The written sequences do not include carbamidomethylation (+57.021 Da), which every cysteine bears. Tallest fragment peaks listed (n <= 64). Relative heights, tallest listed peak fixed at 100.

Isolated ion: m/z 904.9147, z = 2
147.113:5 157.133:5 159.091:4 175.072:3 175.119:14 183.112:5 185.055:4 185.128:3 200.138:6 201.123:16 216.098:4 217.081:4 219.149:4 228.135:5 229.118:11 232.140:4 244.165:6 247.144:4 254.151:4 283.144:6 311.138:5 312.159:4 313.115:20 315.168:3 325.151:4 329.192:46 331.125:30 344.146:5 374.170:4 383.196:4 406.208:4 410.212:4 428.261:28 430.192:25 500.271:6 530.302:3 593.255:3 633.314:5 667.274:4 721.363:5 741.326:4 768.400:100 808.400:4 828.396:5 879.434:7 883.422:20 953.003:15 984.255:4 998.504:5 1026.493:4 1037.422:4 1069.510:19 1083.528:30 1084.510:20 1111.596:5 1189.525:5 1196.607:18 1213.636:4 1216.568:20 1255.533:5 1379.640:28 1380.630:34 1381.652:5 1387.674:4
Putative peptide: DSQVYFWDPQDVPGR
Est. probability: 0.99
Monoisotopic mass: 1807.8166 Da; Share of listed intensity explained: 58%; Bonds covered: 10 of 14; Taxon: Bdellovibrio bacteriovorus; Neutral mass: 1807.815 Da; Stretches of unproven order: D1-Q3, P9-D11
Peak assignments: Imm-W = 159.09, a(2) = 175.07, y(1) = 175.12, b(2)-H2O = 185.06, int(QV-CO) = 200.14, int(SQ) = 216.10, int(QV) = 228.14, y(2) = 232.14, int(VPG) = 254.15, int(YF-CO) = 283.14, int(YF) = 311.14, b(3)-H2O = 313.12, int(SQV) = 315.17, y(3) = 329.19, b(3) = 331.13, y(4) = 428.26, b(4) = 430.19, b(5) = 593.26, y(7) = 768.40, y(8) = 883.42, y(9) = 1069.51, y(10) = 1216.57, y(11) = 1379.64
Further peaks fit a co-eluting peptide: ISAVEIIGFASPTYQGR/2 at m/z 904.98, with b(2) = 201.12, b(5) = 500.27, y(6) = 721.36, y(7) = 808.40, y(8) = 879.43, y(9) = 1026.49, y(10) = 1083.53, y(11) = 1196.61

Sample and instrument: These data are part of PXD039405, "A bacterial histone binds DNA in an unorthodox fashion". Recorded for this sample: organism: Bdellovibrio bacteriovorus; material: cells; extract: whole cell extract; method: Q Exactive, HCD, 120 min gradient. Proteolysis: trypsin. How were the ions fragmented? By HCD.